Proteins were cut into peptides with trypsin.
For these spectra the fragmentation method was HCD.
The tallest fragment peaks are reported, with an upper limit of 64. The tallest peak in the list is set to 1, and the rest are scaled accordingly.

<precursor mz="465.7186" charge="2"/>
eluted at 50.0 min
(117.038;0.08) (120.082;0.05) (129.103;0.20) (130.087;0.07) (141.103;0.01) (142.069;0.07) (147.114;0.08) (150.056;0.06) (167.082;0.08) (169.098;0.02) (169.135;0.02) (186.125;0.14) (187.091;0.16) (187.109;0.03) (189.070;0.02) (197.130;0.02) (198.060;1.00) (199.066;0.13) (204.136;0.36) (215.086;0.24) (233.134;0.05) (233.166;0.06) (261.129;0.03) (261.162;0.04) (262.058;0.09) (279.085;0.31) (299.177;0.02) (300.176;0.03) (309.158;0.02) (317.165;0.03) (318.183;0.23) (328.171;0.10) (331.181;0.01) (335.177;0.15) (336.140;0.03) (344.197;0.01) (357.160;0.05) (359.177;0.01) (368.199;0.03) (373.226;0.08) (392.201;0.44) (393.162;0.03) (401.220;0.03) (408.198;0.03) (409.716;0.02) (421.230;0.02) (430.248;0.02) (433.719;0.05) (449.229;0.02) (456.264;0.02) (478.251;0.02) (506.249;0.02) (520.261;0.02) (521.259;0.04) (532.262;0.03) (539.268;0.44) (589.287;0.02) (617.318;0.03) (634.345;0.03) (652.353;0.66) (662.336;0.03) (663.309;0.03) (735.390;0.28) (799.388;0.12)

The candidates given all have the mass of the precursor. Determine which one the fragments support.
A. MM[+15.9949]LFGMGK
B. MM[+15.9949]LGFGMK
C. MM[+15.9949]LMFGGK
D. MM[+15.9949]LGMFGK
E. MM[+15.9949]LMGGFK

Answer: A

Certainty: 95%
Peak annotations: y1 at 147.114, y2 at 204.136, y3 at 335.177, y4 at 392.201, y5 at 539.268, y6 at 652.353, y7 at 799.388, b2 at 279.085, y1-H2O at 129.103, y1-NH3 at 130.087, y2-H2O at 186.125, y2-NH3 at 187.109, y3-H2O at 317.165, y7-CH4SO at 735.390, b2-CH4SO at 215.086, b3-CH4SO at 328.171, b5-CH4SO at 532.262, prec-CH4SO²⁺ at 433.719, int(GM) at 189.070, int(M[+15.9949]L-CO) at 233.134, int(LF-CO) at 233.166, int(M[+15.9949]L) at 261.129, int(LF) at 261.162, int(LFG) at 318.183, int(FGM) at 336.140, int(FGMG) at 393.162, int(M[+15.9949]LF) at 408.198, immonium F at 120.082